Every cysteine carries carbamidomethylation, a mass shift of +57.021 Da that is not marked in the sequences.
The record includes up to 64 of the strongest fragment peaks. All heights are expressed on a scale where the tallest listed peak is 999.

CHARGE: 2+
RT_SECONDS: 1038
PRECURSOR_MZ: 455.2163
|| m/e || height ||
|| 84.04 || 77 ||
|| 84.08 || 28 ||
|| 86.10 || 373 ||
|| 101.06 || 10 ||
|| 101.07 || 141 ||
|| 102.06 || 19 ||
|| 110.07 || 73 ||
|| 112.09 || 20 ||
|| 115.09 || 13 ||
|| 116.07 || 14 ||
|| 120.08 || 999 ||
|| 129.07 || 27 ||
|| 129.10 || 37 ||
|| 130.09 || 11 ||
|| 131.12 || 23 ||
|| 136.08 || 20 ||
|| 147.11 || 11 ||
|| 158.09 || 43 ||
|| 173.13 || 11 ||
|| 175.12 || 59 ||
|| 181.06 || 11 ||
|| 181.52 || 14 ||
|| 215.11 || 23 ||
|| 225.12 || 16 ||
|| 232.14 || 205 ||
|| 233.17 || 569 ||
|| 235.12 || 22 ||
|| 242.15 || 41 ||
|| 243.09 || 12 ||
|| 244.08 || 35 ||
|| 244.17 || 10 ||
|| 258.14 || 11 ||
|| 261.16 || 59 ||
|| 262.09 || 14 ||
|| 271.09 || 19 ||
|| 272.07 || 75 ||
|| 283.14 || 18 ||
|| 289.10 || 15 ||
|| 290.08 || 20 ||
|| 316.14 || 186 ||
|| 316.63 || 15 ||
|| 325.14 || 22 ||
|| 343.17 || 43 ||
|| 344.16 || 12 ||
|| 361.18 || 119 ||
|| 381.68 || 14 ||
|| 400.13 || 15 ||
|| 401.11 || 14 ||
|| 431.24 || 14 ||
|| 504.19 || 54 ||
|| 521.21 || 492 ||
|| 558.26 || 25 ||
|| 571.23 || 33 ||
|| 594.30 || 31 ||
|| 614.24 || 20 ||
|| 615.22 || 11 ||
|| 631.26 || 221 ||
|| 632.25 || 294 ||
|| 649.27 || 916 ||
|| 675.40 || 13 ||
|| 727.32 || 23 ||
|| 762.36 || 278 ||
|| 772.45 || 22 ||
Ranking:
- FLQCEGR (0.99)
Theoretical neutral mass: 908.4174 Da
Mass error: +0.7 ppm
Explained intensity: 89%
Backbone bonds with an ion: 6 of 6
Neutral mass: 908.418 Da
Stretches of unproven order: none
Fragment matches: 84.04 [imm(E-H2O)], 86.10 [imm(L/I)], 101.07 [imm(Q)], 102.06 [imm(E)], 112.09 [imm(R-NH3)], 120.08 [imm(F)], 158.09 [y1-NH3], 175.12 [y1], 215.11 [y2-NH3], 232.14 [y2], 233.17 [a2], 242.15 [int LQ], 261.16 [b2], 262.09 [int CE-CO], 272.07 [int CE-H2O], 289.10 [int QC], 290.08 [int CE], 316.14 [y5-H2O++], 316.63 [y5-NH3++], 325.14 [y5++], 343.17 [y3-H2O], 344.16 [y3-NH3], 361.18 [y3], 381.68 [y6++], 504.19 [y4-NH3], 521.21 [y4], 631.26 [y5-H2O], 632.25 [y5-NH3], 649.27 [y5], 762.36 [y6]

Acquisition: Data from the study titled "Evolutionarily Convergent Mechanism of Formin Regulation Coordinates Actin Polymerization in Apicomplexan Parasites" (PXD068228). Derived from Toxoplasma gondii ME49. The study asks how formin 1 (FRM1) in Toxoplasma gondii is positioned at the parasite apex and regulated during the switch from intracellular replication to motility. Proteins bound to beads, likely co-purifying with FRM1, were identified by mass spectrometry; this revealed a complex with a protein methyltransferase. Sample details: strain: ME49; extract: in-gel tryptic digest. enzyme=trypsin. The peptides were measured on Orbitrap Eclipse.